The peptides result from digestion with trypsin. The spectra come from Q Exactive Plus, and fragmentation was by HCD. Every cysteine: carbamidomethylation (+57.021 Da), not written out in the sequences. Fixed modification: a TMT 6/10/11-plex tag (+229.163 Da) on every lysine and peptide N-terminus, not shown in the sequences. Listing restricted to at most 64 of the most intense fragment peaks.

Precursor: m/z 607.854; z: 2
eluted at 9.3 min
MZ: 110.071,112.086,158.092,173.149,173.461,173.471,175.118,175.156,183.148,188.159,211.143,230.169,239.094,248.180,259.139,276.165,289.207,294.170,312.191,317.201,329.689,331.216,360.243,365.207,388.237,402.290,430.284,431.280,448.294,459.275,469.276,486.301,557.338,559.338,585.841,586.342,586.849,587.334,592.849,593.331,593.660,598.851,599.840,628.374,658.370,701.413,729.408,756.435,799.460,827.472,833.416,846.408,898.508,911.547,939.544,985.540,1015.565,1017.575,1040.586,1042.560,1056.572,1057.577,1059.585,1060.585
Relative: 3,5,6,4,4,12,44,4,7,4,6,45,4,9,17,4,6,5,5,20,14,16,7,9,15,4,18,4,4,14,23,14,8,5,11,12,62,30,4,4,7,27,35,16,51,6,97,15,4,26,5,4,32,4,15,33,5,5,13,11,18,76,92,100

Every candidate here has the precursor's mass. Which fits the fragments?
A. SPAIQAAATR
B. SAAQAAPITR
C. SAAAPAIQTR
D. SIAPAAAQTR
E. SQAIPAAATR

B. Matched b and y ion counts: 6 for A, 16 for B, 10 for C, 7 for D and 6 for E.

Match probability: 99%
Ion assignments:
112.086  immonium R-NH3
158.092  y1-NH3
175.118  y1
183.148  int PI-CO
211.143  int PI
230.169  cleaved tag
259.139  y2-NH3
276.165  y2
289.207  a1
312.191  int PIT
317.201  b1
360.243  a2
388.237  b2
431.280  a3
459.275  b3
469.276  y4-NH3
486.301  y4
557.338  y5
559.338  a4
587.334  b4
598.851  p-H2O++
628.374  y6
658.370  b5
701.413  a6
729.408  b6
756.435  y7
827.472  y8
898.508  y9
911.547  a8
939.544  b8
1040.586  b9